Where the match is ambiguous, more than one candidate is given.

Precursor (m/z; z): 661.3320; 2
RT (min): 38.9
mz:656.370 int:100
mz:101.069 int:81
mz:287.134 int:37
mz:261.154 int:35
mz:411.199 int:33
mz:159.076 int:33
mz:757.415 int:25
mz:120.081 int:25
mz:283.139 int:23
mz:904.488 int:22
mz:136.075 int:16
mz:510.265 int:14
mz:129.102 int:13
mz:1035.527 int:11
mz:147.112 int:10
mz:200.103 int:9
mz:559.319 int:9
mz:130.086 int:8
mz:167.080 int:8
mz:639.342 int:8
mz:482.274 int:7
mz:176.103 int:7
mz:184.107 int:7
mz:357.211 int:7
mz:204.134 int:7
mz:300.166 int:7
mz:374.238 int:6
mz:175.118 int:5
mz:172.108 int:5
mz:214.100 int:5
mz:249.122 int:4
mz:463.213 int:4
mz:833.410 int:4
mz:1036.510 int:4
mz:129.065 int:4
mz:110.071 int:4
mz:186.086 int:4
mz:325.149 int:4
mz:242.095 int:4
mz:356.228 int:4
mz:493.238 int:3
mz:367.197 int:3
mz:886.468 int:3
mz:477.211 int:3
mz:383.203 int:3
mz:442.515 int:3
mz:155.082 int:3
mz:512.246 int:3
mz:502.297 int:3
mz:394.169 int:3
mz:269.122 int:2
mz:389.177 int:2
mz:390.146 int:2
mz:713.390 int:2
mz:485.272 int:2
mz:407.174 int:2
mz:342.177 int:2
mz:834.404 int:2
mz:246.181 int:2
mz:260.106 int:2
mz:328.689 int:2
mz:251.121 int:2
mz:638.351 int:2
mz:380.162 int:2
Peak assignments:
- 656.370: y(6)
- 287.134: b(3)
- 411.199: internal-PGQQ
- 159.076: b(2)
- 757.415: y(7)
- 120.081: immonium F
- 283.139: internal-PGQ
- 904.488: y(8)
- 510.265: internal-PGQQV
- 129.102: y(1)-H2O
- 1035.527: y(9)
- 147.112: y(1)
- 200.103: internal-AQ
- 559.319: y(5)
- 130.086: y(1)-NH3
- 639.342: y(6)-NH3
- 357.211: y(3)-NH3
- 374.238: y(3)
- 172.108: internal-AQ-CO
- 249.122: internal-FT
- 186.086: internal-GQ
- 356.228: y(3)-H2O
- 886.468: y(8)-H2O
- 155.082: internal-PG
- 502.297: y(4)
- 269.122: b(3)-H2O
- 485.272: y(4)-NH3
- 407.174: internal-QMF
- 246.181: y(2)
- 260.106: internal-QM
- 328.689: y(6)++
- 380.162: internal-MFT
Best match: SAQMFTPGQQVK (99%)
Mods: none; Theoretical neutral mass: 1320.6496 Da; Explained intensity: 63%; Measured neutral mass: 1320.649 Da; Order not fixed by the main ion series: S1-A2

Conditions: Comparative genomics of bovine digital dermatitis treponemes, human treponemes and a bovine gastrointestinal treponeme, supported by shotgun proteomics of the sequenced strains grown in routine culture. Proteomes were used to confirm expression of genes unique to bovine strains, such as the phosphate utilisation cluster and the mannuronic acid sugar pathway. Sample conditions: material: cell pellet. Digestion was done with trypsin. Spectrometer: Q Exactive.